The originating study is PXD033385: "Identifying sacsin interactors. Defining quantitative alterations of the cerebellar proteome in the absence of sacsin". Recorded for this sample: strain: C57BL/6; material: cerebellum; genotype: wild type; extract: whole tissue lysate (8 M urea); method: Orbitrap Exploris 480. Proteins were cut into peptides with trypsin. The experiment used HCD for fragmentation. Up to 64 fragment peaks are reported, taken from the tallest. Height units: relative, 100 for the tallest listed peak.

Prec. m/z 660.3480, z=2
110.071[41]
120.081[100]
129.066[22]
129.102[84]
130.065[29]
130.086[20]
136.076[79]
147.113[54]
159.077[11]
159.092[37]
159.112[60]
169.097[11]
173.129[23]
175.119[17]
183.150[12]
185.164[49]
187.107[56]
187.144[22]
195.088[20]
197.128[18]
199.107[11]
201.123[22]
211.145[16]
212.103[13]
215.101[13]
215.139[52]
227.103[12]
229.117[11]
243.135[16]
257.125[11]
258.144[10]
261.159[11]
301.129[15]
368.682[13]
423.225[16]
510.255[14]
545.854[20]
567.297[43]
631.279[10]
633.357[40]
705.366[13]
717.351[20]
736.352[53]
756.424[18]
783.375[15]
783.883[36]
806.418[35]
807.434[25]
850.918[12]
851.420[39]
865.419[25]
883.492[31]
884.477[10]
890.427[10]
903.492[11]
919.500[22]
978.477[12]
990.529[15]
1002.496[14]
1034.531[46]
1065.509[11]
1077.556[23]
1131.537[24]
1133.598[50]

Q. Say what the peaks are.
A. 120.08 (immonium F) | 129.10 (y1-H2O) | 136.08 (immonium Y) | 147.11 (y1) | 215.14 (a2) | 1077.56 (y9) | 130.09 (y1-NH3) | 756.42 (y6) | 243.14 (b2) | 990.53 (y8) | 903.49 (y7)

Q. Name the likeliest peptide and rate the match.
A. ELSSFYFSIVK
Estimated confidence: confident, 99%

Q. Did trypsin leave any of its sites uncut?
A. There are none.

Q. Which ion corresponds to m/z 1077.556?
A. Ion: y9. m/z: 1077.556. Corresponds to the last 9 residues (SSFYFSIVK), charge 1+.

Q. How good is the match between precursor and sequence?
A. The calculated m/z comes out at 660.3477, for an error of +0.4 ppm.

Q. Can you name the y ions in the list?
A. y1, y6, y7, y8 and y9.